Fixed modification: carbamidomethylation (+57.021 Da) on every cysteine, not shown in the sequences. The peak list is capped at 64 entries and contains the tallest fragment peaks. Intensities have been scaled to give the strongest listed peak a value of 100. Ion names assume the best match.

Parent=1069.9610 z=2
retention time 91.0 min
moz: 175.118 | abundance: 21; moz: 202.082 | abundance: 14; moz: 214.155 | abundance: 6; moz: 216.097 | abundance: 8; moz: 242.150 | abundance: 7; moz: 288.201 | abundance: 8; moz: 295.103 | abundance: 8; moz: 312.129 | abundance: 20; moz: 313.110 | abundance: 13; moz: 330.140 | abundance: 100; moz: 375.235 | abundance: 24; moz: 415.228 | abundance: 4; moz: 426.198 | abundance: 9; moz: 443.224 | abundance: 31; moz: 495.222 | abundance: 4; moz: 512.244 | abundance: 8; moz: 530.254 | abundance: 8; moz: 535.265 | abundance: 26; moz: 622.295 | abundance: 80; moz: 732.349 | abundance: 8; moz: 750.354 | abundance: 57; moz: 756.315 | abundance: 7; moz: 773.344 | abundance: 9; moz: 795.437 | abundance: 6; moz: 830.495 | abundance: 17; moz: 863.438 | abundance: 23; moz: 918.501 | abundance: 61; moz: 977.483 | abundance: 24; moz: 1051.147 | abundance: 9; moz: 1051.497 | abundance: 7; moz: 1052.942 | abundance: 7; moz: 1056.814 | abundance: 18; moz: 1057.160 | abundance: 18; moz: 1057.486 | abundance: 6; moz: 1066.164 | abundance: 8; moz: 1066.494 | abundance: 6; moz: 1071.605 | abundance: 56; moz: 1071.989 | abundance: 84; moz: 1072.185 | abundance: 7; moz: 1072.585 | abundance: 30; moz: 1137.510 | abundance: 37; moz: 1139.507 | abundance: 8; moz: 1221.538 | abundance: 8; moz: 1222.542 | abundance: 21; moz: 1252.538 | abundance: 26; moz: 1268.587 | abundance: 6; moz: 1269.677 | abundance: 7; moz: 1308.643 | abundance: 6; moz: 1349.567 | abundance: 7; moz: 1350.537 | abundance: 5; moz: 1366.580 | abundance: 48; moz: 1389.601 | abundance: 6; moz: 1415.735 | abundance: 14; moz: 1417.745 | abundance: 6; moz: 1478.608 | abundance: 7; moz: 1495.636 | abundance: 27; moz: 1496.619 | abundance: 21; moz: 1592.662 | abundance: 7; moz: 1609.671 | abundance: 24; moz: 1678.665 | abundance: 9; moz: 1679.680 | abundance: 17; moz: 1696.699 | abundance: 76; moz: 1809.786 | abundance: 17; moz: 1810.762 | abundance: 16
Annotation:
175.118 → y1 +R
288.201 → y2 +L
375.235 → y3 +S
535.265 → y4 +C
622.295 → y5 +S
750.354 → y6 +Q
863.438 → y7 +L
977.483 → y8 +N
1137.510 → y9 +C
1252.538 → y10 +D
1366.580 → y11 +N
1609.671 → y13 +NE
1696.699 → y14 +S
1809.786 → y15 +I
202.082 → b2 +NS
330.140 → b3 +Q
443.224 → b4 +I
530.254 → b5 +S
773.344 → b7 +NE
732.349 → y6-H2O
1478.608 → y12-NH3
1679.680 → y14-NH3
312.129 → b3-H2O
313.110 → b3-NH3
426.198 → b4-NH3
512.244 → b5-H2O
756.315 → b7-NH3
415.228 → a4
214.155 → internal-QI-CO
216.097 → internal-SQ
242.150 → internal-QI
Top hit: NSQISNENDCNLQSCSLR
Confidence: secure
Competing matches: -
Modifications: only the fixed ones
Chemical formula: C81H135N29O35S2
Observed mass: 2137.907 Da
Stretches of unproven order: N1-S2, N6-E7

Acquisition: The biological source of the sample is Homo sapiens. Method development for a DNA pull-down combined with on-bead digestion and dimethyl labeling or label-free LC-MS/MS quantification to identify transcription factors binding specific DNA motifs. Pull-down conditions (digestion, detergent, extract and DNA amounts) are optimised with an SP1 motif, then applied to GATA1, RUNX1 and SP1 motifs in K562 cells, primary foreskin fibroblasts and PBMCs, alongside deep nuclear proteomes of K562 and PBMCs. Conditions of this sample: strain: K562; treatment: none (nuclear proteome); extract: nuclear extract, FASP digest; method: label-free, SAX fractionation; fraction: SAX pH 11. The proteins were cleaved with trypsin. The technique used to fragment the peptides was HCD.